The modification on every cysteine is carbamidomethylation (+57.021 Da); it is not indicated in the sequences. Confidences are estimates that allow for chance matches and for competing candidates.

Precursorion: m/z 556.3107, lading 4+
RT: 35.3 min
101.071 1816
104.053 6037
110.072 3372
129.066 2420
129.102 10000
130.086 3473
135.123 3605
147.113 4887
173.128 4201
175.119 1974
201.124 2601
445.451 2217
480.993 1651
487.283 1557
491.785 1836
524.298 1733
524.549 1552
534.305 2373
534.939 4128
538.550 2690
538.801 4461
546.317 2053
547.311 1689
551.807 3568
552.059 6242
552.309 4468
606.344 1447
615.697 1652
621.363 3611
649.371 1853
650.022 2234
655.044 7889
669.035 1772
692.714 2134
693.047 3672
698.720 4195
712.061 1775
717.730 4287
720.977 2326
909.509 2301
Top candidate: AGMTHIVREVDRPGSKVNKK
Confidence in the match: good
Precursor mass error: +1.1 ppm
Protein: Large ribosomal subunit protein uL3 (RPL3, P39023)
Organism: Homo sapiens
Observed mass: 2221.214 Da
Fragment ions: 101.071 is a2, 104.053 is immonium M, 110.072 is immonium H, 129.066 is b2, 129.102 is y1-H2O, 130.086 is y1-NH3, 147.113 is y1, 524.298 is y18(4+), 524.549 is y18(4+)+i, 538.550 is y19(4+), 538.801 is y19(4+)+i, 551.807 is precursor-H2O(4+), 552.059 is precursor-NH3(4+), 552.309 is precursor-NH3(4+)+i, 621.363 is y16(3+), 650.022 is b18(3+), 655.044 is y17(3+), 692.714 is b19(3+), 693.047 is b19(3+)+i, 698.720 is y18(3+), 717.730 is y19(3+)

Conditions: Source species: Homo sapiens. Proteolysis: trypsin. Fragmentation was done with HCD.